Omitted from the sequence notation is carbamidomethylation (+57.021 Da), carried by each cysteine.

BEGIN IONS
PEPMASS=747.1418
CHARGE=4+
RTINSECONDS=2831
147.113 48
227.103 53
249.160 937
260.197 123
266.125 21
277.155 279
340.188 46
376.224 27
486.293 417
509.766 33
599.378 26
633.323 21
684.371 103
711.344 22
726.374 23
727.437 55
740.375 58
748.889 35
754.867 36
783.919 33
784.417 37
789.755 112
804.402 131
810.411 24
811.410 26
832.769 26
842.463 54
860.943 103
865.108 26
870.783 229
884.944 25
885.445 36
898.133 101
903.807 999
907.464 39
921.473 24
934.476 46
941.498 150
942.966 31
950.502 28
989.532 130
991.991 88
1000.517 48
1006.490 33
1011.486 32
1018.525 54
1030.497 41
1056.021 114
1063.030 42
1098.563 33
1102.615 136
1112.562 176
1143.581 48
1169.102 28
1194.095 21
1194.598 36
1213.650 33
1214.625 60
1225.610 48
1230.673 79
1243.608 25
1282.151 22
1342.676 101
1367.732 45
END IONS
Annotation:
* 147.113 = y_1 +K
* 260.197 = y_2 +L
* 486.293 = y_4 +PE
* 599.378 = y_5 +I
* 727.437 = y_6 +Q
* 842.463 = y_7 +D
* 989.532 = y_8 +F
* 1102.615 = y_9 +L
* 1230.673 = y_10 +Q
* 1367.732 = y_11 +H
* 684.371 = y_11++
* 783.919 = y_13++ +AQ
* 950.502 = y_16++ +GYL
* 789.755 = y_20+++
* 832.769 = y_21+++ +E
* 870.783 = y_22+++ +N
* 903.807 = y_23+++ +V
* 941.498 = y_24+++ +I
* 277.155 = b_2 +YI
* 376.224 = b_3 +V
* 1143.581 = b_10
* 1194.095 = b_20++
* 1213.650 = y_10-NH3
* 249.160 = a_2
* 227.103 = internal EP
* 266.125 = internal QH
* 340.188 = internal IPE
* 784.417 = y_13++ M+1
* 1194.598 = b_20++ M+1
Leading candidate: YIVNEPRDVGYLAQHQLFDQIPELK (confidence 99%)
Calculated monoisotopic mass: 2984.5396 Da
Precursor error: -0.5 ppm
Share of listed intensity explained: 71%
Backbone bonds with an ion: 18 of 24
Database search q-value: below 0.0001
Taxon: Homo sapiens
Precursor neutral mass: 2984.538 Da
Residues whose order the peaks leave open: P6-V9, Y11-L12, A13-Q14, P22-E23

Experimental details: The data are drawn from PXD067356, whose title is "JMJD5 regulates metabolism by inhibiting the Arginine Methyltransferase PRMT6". The study covers Homo sapiens and Mus musculus. Experimental condition: genotype: JMJD5 catalytically dead mutant. Digestion enzyme: trypsin. Precursors were fragmented using HCD; instrument: Orbitrap Fusion Lumos.